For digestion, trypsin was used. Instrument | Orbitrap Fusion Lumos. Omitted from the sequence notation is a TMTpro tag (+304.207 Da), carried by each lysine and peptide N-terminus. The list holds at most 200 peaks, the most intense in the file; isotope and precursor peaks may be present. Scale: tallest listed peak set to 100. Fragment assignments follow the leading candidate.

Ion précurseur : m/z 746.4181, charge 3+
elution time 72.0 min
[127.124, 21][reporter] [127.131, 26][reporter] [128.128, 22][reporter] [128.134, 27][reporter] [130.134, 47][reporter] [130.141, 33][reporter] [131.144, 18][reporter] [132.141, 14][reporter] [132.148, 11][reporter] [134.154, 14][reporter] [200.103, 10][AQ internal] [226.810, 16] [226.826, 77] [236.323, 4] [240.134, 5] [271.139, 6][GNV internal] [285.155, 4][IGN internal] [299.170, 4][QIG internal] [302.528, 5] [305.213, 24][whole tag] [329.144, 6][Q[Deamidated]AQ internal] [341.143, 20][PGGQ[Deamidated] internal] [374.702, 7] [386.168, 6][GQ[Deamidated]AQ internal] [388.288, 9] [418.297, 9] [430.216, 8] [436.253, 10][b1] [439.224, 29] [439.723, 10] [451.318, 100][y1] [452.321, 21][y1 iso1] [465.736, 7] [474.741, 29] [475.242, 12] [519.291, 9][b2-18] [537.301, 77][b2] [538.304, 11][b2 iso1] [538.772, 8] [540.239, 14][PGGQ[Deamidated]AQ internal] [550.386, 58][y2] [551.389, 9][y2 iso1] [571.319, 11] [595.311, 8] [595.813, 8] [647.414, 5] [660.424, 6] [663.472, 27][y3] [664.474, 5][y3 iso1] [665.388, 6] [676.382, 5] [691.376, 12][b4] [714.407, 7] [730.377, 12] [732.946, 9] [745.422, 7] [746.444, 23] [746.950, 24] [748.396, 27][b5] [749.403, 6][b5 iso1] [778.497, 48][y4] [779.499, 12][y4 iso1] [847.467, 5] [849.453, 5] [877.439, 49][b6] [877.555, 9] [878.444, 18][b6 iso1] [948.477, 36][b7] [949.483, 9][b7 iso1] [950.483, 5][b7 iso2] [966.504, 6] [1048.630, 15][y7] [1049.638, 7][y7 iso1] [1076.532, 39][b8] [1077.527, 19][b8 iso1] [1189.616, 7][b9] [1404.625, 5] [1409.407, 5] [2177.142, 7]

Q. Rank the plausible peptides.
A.
1. MTPGGQ[Deamidated]AQIGNVDLVK | 0.99

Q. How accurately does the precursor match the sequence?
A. Error in ppm: -2.6 (calculated m/z 746.4200).